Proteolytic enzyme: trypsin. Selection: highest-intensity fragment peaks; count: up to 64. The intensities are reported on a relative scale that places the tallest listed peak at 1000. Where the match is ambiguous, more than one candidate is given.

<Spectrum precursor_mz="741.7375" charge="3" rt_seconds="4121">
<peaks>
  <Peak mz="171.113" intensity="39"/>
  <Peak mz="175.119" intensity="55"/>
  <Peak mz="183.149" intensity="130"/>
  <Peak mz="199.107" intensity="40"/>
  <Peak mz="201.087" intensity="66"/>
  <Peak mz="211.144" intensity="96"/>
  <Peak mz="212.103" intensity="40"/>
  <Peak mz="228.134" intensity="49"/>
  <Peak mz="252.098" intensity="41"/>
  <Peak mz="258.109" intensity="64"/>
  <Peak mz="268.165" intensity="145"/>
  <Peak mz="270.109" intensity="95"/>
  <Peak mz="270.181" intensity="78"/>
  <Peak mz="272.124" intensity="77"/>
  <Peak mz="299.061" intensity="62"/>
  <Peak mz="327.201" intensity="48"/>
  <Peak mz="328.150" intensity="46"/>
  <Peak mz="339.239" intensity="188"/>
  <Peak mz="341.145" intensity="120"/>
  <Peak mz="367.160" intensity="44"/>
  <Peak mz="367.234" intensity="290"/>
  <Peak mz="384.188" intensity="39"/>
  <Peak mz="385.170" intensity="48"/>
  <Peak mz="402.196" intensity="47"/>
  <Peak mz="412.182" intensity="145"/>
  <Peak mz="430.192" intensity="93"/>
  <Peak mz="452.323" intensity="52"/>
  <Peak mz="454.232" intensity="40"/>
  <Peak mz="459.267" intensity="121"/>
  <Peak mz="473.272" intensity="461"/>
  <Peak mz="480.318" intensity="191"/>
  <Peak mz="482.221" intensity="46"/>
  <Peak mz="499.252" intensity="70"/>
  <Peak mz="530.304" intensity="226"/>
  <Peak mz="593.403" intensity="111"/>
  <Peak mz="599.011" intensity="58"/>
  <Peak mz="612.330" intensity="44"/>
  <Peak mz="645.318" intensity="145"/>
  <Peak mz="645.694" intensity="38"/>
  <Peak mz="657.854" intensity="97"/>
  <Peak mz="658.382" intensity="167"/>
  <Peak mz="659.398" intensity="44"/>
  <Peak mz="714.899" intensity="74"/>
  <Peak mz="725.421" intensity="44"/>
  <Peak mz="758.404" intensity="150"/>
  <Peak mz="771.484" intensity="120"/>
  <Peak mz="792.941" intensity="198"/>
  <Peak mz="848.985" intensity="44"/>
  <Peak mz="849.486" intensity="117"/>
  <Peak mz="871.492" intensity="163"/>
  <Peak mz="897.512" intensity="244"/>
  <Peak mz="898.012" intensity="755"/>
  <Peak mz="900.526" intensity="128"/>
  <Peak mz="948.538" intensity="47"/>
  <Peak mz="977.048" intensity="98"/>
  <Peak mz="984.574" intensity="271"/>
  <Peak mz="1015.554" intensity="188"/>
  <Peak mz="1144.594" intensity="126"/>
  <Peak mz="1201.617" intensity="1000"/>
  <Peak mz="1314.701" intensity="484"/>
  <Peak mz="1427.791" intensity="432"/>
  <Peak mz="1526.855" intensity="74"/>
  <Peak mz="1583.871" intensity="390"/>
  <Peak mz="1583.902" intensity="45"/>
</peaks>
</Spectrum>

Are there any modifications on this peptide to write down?
Modifications to report: none.

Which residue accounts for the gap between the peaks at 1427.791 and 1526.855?
Between the peaks lies a gap of 99.064, matching valine (V), for which the residue mass is 99.068.

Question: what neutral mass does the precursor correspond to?
The m/z less the proton mass (1.00728), all multiplied by 3, is 2222.191 Da.

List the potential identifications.
AAEGTPLGVILGEDELKAGQVR
How sure: 99%

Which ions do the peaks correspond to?
- y1+, 175.12
- y4+, 459.27
- y5+, 530.30
- y7+, 771.48
- y8+, 900.53
- y9+, 1015.55
- y10+, 1144.59
- y11+, 1201.62
- y12+, 1314.70
- y12++, 657.85
- y13+, 1427.79
- y14+, 1526.86
- y15+, 1583.87
- y16++, 848.99
- y17++, 897.51
- b3+, 272.12
- b5+, 430.19
- b5-H2O+, 412.18
- a5+, 402.20
- int(LG), 171.11
- int(PL-CO), 183.15
- int(TP), 199.11
- int(AE), 201.09
- int(PL), 211.14
- int(QV), 228.13
- int(AEG), 258.11
- int(PLG), 268.17
- int(LGV), 270.18
- int(PLGV), 367.23
- int(EGTP), 385.17
- int(PLGVI), 480.32
- int(PLGVIL), 593.40

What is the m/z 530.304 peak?
Ion y5+ is the peak at m/z 530.304: the last 5 residues (AGQVR), charge 1+.

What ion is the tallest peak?
m/z 1201.617, ion y11+, the last 11 residues (GEDELKAGQVR), charge 1+.

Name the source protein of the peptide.
Histidine--tRNA ligase, mitochondrial (SMACR_05873, A0A8S8ZJA7), residues 486 to 507.

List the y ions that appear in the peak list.
y1, y4, y5, y7, y8, y9, y10, y11, y12, y13, y14, y15, y16 and y17.